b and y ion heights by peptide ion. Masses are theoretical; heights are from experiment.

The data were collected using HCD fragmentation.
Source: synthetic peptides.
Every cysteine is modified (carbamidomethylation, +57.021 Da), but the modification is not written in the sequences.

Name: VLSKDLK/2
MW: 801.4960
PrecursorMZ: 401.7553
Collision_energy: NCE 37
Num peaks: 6
147.113 100 y1
213.160 16 b2
260.197 62 y2
375.224 26 y3
590.351 37 y5
703.435 14 y6

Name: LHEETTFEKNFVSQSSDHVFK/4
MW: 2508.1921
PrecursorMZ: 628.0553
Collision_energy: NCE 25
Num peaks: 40
147.113 45 y1
197.128 5 y3^2+
251.150 100 b2
265.658 13 y4^2+
294.181 30 y2
366.687 11 y6^2+
380.193 24 b3
393.250 10 y3
410.203 24 y7^2+
474.233 8 y8^2+
508.260 9 y13^3+
509.235 16 b4
517.749 36 y9^2+
521.588 11 b13^3+
530.309 16 y4
551.274 7 y14^3+
558.272 15 b9^2+
564.274 13 b14^3+
567.283 14 y10^2+
593.285 8 b15^3+
615.293 63 b10^2+
640.817 7 y11^2+
645.336 23 y5
688.828 96 b11^2+
697.839 22 y12^2+
706.324 23 b18^3+
710.676 7 y18^3+
711.331 26 b6
732.367 40 y6
738.362 42 b12^2+
739.347 20 b19^3+
753.690 26 y19^3+
761.886 12 y13^2+
781.878 16 b13^2+
819.400 92 y7
858.399 17 b7
899.942 10 y15^2+
947.458 15 y8
987.442 25 b8
1034.490 39 y9

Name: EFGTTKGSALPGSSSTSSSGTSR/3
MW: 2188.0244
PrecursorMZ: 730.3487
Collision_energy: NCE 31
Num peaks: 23
175.119 3 y1
277.118 4 b2
420.220 11 y4
435.187 1 b4
435.202 1 y9^2+
507.252 15 y5
594.284 26 y6
599.271 100 y13^2+
655.813 3 y14^2+
664.330 2 b6
681.316 44 y7
721.352 5 b7
782.364 34 y8
808.384 4 b8
869.396 35 y9
879.421 15 b9
956.428 26 y10
956.964 4 y21^2+
992.505 42 b10
1043.460 11 y11
1100.481 24 y12
1146.579 3 b12
1197.534 32 y13

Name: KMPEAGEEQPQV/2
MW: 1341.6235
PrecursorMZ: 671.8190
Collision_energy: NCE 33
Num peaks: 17
118.086 5 y1
246.145 14 y2
260.143 11 b2
343.198 100 y3
372.173 2 b7^2+
436.695 3 b8^2+
471.256 2 y4
486.238 5 b4
500.724 3 b9^2+
549.250 3 b10^2+
557.275 7 b5
614.297 3 b6
743.339 12 b7
872.382 16 b8
1000.440 52 b9
1097.493 1 b10
1225.552 1 b11